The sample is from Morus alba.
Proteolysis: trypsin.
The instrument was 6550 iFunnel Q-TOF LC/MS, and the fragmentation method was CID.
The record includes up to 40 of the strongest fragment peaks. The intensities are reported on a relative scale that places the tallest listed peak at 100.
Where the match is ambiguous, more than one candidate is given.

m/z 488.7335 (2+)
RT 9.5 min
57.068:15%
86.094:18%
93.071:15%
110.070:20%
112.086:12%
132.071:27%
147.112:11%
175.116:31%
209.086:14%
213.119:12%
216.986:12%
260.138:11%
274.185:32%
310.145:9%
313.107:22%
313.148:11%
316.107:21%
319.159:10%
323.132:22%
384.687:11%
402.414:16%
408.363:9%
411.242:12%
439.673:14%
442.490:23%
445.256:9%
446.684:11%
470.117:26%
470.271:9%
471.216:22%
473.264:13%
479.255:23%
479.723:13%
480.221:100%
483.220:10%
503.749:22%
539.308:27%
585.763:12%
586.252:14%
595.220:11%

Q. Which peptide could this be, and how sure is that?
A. (-17.03)-QPNDGAHVR (99%)

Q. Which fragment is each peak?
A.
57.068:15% [unknown]
86.094:18% [unknown]
93.071:15% [unknown]
110.070:20% [imm. H]
112.086:12% [imm. R-NH3]
132.071:27% [unknown]
147.112:11% [unknown]
175.116:31% [y1]
209.086:14% [unknown]
213.119:12% [unknown]
216.986:12% [unknown]
260.138:11% [unknown]
274.185:32% [y2]
310.145:9% [unknown]
313.107:22% [unknown]
313.148:11% [unknown]
316.107:21% [unknown]
319.159:10% [unknown]
323.132:22% [b3]
384.687:11% [y7++]
402.414:16% [unknown]
408.363:9% [unknown]
411.242:12% [y3]
439.673:14% [unknown]
442.490:23% [unknown]
445.256:9% [unknown]
446.684:11% [unknown]
470.117:26% [unknown]
470.271:9% [unknown]
471.216:22% [unknown]
473.264:13% [unknown]
479.255:23% [unknown]
479.723:13% [parent-H2O++]
480.221:100% [parent-NH3++]
483.220:10% [unknown]
503.749:22% [unknown]
539.308:27% [unknown]
585.763:12% [unknown]
586.252:14% [unknown]
595.220:11% [unknown]